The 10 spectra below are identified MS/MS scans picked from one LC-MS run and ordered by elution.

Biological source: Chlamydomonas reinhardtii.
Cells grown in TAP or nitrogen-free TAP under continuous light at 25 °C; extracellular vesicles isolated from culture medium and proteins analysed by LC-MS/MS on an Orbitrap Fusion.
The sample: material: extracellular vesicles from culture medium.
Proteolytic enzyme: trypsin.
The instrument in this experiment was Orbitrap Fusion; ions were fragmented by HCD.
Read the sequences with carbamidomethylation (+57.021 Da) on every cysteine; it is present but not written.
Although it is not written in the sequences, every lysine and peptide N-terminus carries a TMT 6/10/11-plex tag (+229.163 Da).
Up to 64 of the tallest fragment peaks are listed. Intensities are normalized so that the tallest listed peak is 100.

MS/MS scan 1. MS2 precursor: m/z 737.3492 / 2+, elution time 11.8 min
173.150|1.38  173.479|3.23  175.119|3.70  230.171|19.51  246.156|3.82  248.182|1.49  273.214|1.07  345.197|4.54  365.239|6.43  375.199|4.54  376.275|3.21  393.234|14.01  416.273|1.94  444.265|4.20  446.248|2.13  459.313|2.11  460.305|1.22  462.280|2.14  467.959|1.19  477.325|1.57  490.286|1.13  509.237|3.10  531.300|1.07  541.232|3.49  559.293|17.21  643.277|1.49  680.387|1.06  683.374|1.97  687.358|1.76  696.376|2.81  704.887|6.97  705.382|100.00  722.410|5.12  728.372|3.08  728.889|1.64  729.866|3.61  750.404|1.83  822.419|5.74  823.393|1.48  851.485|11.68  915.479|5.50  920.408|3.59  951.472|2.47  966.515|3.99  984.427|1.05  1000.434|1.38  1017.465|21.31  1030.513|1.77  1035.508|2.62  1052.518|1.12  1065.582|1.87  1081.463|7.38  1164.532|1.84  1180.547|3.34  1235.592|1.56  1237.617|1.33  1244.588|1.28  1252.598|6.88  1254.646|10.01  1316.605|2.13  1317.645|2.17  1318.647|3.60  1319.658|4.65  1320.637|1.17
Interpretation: YPPYM[Oxidation]SDEAR
Certainty: 90%
Calculated monoisotopic mass: 1472.6809 Da; Bonds covered: 6 of 9
Peak labels:
m/z 175.119: y1
m/z 246.156: y2
m/z 375.199: y3
m/z 1081.463: y9
m/z 541.232: y9^2
m/z 393.234: b1
m/z 490.286: b2
m/z 750.404: b4
m/z 920.408: y8-CH4SO
m/z 1017.465: y9-CH4SO
m/z 509.237: y9-CH4SO^2
m/z 365.239: a1
m/z 722.410: a4
m/z 230.171: intact tag

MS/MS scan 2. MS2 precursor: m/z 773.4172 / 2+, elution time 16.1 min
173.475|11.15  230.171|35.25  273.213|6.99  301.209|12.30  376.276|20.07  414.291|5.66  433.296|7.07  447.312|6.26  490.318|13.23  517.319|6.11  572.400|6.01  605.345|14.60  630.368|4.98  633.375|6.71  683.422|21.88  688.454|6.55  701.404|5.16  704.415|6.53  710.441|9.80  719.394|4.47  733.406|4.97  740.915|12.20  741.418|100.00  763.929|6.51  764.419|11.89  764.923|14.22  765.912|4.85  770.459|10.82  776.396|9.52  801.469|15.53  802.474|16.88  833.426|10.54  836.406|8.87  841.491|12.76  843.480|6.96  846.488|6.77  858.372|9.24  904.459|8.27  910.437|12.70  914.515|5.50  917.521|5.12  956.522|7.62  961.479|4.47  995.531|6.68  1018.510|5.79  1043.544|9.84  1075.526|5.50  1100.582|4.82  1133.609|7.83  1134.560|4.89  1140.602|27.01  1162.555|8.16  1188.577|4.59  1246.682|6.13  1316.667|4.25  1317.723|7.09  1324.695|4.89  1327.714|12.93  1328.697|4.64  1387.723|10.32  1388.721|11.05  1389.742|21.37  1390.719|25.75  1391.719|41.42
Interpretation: ATTYEDIM[Oxidation]K
Certainty: 90%
Calculated monoisotopic mass: 1544.8162 Da; Bonds covered: 4 of 8
Peak labels:
m/z 376.276: y1
m/z 1043.544: y6
m/z 301.209: b1
m/z 910.437: b6
m/z 572.400: y3-CH4SO
m/z 733.406: y4-H2O
m/z 273.213: a1
m/z 741.418: p-CH4SO^2
m/z 764.419: p-H2O^2
m/z 230.171: intact tag
m/z 764.923: p-H2O^2 M+1

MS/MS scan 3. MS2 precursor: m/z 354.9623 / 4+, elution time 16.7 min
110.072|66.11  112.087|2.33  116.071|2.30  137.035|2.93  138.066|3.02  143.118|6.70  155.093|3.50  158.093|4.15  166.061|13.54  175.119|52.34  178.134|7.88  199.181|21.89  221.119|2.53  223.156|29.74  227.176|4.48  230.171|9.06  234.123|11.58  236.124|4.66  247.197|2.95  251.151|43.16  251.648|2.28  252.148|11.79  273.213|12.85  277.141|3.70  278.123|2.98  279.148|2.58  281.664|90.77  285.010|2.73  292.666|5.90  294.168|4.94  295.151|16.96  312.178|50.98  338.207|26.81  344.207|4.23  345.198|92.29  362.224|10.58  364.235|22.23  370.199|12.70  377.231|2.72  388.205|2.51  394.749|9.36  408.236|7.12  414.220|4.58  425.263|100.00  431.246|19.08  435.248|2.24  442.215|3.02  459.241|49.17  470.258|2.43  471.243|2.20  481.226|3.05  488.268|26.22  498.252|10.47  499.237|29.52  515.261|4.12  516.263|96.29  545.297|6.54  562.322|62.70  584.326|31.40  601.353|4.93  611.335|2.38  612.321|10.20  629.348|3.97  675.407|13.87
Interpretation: DNGLLLHIHR
Certainty: 99%
Calculated monoisotopic mass: 1415.8200 Da; Bonds covered: 9 of 9
Peak labels:
m/z 175.119: y1
m/z 312.178: y2
m/z 425.263: y3
m/z 562.322: y4
m/z 281.664: y4^2
m/z 675.407: y5
m/z 338.207: y5^2
m/z 394.749: y6^2
m/z 345.198: b1
m/z 459.241: b2
m/z 516.263: b3
m/z 629.348: b4
m/z 158.093: y1-NH3
m/z 294.168: y2-H2O
m/z 295.151: y2-NH3
m/z 408.236: y3-NH3
m/z 545.297: y4-NH3
m/z 442.215: b2-NH3
m/z 498.252: b3-H2O
m/z 499.237: b3-NH3
m/z 611.335: b4-H2O
m/z 612.321: b4-NH3
m/z 431.246: a2
m/z 488.268: a3
m/z 601.353: a4
m/z 199.181: internal-LL-CO
m/z 223.156: internal-LH-CO
m/z 227.176: internal-LL
m/z 251.151: internal-LH
m/z 364.235: internal-LLH
m/z 110.072: Imm-H
m/z 112.087: Imm-R-NH3
m/z 230.171: intact tag

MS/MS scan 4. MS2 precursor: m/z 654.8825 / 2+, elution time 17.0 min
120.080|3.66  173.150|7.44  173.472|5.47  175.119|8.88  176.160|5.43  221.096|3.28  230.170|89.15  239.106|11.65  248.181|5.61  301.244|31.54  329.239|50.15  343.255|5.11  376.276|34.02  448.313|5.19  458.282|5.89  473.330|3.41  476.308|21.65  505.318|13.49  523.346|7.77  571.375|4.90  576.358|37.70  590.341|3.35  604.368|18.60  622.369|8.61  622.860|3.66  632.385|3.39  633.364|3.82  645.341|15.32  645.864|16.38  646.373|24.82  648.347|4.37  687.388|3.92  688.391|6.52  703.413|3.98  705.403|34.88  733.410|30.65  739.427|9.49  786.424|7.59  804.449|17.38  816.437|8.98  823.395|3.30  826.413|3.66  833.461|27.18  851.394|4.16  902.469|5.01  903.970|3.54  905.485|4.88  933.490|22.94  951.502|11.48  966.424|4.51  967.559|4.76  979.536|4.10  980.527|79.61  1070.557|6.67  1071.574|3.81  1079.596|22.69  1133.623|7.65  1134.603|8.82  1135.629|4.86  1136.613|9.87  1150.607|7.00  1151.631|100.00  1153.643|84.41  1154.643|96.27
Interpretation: VFQEAEK
Certainty: 99%
Calculated monoisotopic mass: 1307.7491 Da; Bonds covered: 6 of 6
Peak labels:
m/z 376.276: y1
m/z 505.318: y2
m/z 576.358: y3
m/z 705.403: y4
m/z 833.461: y5
m/z 980.527: y6
m/z 329.239: b1
m/z 476.308: b2
m/z 604.368: b3
m/z 733.410: b4
m/z 804.449: b5
m/z 933.490: b6
m/z 687.388: y4-H2O
m/z 816.437: y5-NH3
m/z 301.244: a1
m/z 448.313: a2
m/z 646.373: p-NH3^2
m/z 120.080: Imm-F
m/z 230.170: intact tag

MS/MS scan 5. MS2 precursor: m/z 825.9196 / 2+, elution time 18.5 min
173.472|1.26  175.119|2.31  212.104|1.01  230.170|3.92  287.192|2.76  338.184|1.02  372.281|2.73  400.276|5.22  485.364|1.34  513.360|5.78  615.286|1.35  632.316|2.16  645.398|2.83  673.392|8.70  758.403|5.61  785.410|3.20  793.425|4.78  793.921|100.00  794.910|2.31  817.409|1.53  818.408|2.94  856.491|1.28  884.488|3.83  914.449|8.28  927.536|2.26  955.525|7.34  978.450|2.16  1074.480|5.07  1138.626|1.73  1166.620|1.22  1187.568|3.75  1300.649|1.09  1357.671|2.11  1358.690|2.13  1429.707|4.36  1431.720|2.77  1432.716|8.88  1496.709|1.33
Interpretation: GLLCPNAPNM[Oxidation]YR
Certainty: 99%
Calculated monoisotopic mass: 1649.8221 Da; Bonds covered: 9 of 11
Peak labels:
m/z 175.119: y1
m/z 338.184: y2
m/z 978.450: y8
m/z 287.192: b1
m/z 400.276: b2
m/z 513.360: b3
m/z 673.392: b4
m/z 884.488: b6
m/z 955.525: b7
m/z 1166.620: b9
m/z 632.316: y5-CH4SO
m/z 914.449: y8-CH4SO
m/z 1074.480: y9-CH4SO
m/z 1187.568: y10-CH4SO
m/z 1300.649: y11-CH4SO
m/z 372.281: a2
m/z 485.364: a3
m/z 645.398: a4
m/z 856.491: a6
m/z 927.536: a7
m/z 1138.626: a9
m/z 793.921: p-CH4SO^2
m/z 817.409: p-NH3^2
m/z 230.170: intact tag

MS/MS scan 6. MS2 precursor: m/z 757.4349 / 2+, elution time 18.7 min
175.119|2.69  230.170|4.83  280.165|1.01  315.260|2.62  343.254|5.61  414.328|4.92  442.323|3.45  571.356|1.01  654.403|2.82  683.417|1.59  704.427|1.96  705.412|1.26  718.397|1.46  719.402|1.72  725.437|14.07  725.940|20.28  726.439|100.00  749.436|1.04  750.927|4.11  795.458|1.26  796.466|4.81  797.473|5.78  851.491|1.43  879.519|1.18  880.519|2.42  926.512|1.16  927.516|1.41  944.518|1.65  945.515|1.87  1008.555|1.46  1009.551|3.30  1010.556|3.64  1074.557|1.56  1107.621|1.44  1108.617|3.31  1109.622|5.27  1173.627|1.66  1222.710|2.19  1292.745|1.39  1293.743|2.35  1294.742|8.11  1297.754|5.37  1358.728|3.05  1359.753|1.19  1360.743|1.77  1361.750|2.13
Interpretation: LVM[Oxidation]EPQPVTVR
Certainty: 90%
Calculated monoisotopic mass: 1512.8537 Da; Bonds covered: 5 of 10
Peak labels:
m/z 175.119: y1
m/z 571.356: y5
m/z 796.466: y7
m/z 343.254: b1
m/z 442.323: b2
m/z 718.397: b4
m/z 1107.621: y10-CH4SO
m/z 654.403: b4-CH4SO
m/z 879.519: b6-CH4SO
m/z 315.260: a1
m/z 414.328: a2
m/z 725.437: p-CH4SO^2
m/z 230.170: intact tag
m/z 725.940: p-CH4SO^2 M+1

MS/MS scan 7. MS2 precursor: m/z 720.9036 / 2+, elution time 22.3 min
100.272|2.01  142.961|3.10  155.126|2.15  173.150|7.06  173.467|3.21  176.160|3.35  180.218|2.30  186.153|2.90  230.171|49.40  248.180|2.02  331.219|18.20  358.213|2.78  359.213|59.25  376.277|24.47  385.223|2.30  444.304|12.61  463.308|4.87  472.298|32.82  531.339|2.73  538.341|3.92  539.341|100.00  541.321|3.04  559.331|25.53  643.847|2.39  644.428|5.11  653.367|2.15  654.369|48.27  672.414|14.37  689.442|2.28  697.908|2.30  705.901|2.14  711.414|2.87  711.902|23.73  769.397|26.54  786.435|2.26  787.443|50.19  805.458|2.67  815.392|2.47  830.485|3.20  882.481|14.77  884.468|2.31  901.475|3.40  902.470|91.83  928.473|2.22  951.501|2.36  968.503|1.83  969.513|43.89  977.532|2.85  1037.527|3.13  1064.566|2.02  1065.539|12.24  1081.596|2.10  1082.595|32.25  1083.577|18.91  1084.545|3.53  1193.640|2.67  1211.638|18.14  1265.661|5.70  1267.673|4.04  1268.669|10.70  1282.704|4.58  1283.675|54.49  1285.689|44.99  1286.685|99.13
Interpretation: EISLDDYK
Certainty: 99%
Calculated monoisotopic mass: 1439.7914 Da; Bonds covered: 7 of 7
Peak labels:
m/z 376.277: y1
m/z 539.341: y2
m/z 654.369: y3
m/z 769.397: y4
m/z 882.481: y5
m/z 969.513: y6
m/z 1082.595: y7
m/z 359.213: b1
m/z 472.298: b2
m/z 559.331: b3
m/z 672.414: b4
m/z 787.443: b5
m/z 902.470: b6
m/z 1065.539: b7
m/z 951.501: y6-H2O
m/z 541.321: b3-H2O
m/z 331.219: a1
m/z 444.304: a2
m/z 531.339: a3
m/z 711.902: p-H2O^2
m/z 230.171: intact tag

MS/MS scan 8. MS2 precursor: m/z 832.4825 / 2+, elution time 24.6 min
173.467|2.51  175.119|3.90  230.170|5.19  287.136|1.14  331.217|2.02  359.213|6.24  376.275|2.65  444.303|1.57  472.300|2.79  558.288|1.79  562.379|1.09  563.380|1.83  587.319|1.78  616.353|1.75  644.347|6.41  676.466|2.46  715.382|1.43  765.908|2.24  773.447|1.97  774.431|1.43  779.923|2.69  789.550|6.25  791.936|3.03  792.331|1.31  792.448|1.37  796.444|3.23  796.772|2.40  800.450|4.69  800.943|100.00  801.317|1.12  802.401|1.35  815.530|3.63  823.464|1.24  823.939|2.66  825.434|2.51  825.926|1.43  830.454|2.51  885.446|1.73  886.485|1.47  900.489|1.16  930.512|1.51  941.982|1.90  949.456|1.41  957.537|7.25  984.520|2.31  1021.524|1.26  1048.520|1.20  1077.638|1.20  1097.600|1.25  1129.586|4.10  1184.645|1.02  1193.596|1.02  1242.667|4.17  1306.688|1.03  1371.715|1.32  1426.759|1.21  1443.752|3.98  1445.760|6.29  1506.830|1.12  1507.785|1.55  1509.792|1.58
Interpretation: ELDALETTVSK
Certainty: 90%
Calculated monoisotopic mass: 1662.9446 Da; Bonds covered: 6 of 10
Peak labels:
m/z 376.275: y1
m/z 562.379: y3
m/z 1077.638: y8
m/z 359.213: b1
m/z 472.300: b2
m/z 587.319: b3
m/z 900.489: b6
m/z 331.217: a1
m/z 444.303: a2
m/z 823.464: p-H2O^2
m/z 230.170: intact tag

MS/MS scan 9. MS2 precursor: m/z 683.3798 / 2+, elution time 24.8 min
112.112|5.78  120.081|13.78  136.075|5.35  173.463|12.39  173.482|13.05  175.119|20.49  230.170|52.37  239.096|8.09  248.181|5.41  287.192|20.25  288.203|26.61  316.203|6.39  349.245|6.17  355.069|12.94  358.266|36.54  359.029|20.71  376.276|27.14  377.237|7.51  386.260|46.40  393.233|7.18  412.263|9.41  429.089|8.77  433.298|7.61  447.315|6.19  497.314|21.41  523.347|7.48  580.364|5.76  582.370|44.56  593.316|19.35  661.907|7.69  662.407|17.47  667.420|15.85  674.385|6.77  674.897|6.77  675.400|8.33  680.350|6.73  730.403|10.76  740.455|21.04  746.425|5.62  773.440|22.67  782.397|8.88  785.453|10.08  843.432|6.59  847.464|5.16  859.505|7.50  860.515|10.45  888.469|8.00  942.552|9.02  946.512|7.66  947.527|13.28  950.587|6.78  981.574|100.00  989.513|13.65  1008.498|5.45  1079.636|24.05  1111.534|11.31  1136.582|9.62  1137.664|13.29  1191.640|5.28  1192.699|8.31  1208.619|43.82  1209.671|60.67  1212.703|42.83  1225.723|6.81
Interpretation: FTDSYFK
Certainty: 90%
Calculated monoisotopic mass: 1364.7382 Da; Bonds covered: 6 of 6
Peak labels:
m/z 376.276: y1
m/z 523.347: y2
m/z 773.440: y4
m/z 888.469: y5
m/z 989.513: y6
m/z 377.237: b1
m/z 593.316: b3
m/z 680.350: b4
m/z 358.266: y1-H2O
m/z 349.245: a1
m/z 120.081: Imm-F
m/z 136.075: Imm-Y
m/z 230.170: intact tag

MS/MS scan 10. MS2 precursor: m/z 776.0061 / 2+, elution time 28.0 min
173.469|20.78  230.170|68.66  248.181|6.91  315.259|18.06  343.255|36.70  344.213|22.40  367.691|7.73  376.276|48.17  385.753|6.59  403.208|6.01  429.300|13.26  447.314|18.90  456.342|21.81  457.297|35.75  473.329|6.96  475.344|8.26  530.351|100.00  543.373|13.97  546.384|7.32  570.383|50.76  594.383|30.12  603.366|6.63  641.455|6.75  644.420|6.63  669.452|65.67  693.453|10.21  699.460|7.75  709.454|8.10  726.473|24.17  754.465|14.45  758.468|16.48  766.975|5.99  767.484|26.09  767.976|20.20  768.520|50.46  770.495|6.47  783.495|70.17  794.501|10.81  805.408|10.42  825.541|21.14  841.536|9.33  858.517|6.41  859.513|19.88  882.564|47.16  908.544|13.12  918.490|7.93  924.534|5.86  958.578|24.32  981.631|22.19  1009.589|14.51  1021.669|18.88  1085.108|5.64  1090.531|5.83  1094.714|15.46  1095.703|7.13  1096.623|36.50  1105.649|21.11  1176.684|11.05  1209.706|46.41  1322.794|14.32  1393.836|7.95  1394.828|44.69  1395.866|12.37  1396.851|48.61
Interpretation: NILVVGPVPGK
Certainty: 99%
Calculated monoisotopic mass: 1549.9961 Da; Bonds covered: 8 of 10
Peak labels:
m/z 376.276: y1
m/z 530.351: y3
m/z 726.473: y5
m/z 783.495: y6
m/z 882.564: y7
m/z 981.631: y8
m/z 1094.714: y9
m/z 344.213: b1
m/z 457.297: b2
m/z 570.383: b3
m/z 669.452: b4
m/z 768.520: b5
m/z 825.541: b6
m/z 1021.669: b8
m/z 429.300: a2
m/z 641.455: a4
m/z 230.170: intact tag